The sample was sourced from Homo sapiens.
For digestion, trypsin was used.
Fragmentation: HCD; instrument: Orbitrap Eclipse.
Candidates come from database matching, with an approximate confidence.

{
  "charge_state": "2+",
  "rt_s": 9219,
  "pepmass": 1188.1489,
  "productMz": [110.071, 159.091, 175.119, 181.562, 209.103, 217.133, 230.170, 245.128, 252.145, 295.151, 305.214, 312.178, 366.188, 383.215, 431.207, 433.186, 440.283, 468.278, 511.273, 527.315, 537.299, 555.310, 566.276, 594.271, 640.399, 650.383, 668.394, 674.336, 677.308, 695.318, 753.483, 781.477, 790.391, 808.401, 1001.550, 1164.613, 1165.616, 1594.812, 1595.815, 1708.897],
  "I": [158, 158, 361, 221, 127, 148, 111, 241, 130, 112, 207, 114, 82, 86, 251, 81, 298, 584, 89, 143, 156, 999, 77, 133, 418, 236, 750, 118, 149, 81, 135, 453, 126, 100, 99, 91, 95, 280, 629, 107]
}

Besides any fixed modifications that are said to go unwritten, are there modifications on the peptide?
Yes. Modification list: a TMTpro tag on the N-terminus.

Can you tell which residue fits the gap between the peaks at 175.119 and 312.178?
They sit 137.059 apart, and that matches histidine (H) (residue mass 137.059).

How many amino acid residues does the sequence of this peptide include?
It contains 16 residues.

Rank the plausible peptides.
- (tmtpro)-YSLLPFWYTLLYQAHR (confident)

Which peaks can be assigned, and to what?
555.310  b2
668.394  b3
468.278  b1
781.477  b4
640.399  a3
175.119  y1
440.283  a1
1594.812  y12
431.207  internal PFW
245.128  internal PF
650.383  b3-18
305.214  cleaved tag
110.071  immonium H
159.091  immonium W
537.299  b2-18
217.133  internal PF-28
527.315  a2
753.483  a4
594.271  internal PFWY
209.103  internal AH
674.336  y5
312.178  y2
295.151  y2-17
808.401  internal PFWYTL
1001.550  y8
1165.616  y9 isotope
1164.613  y9
511.273  y4
383.215  y3
366.188  y3-17
695.318  internal PFWYT

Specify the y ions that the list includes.
y1, y2, y3, y4, y5, y8, y9 and y12.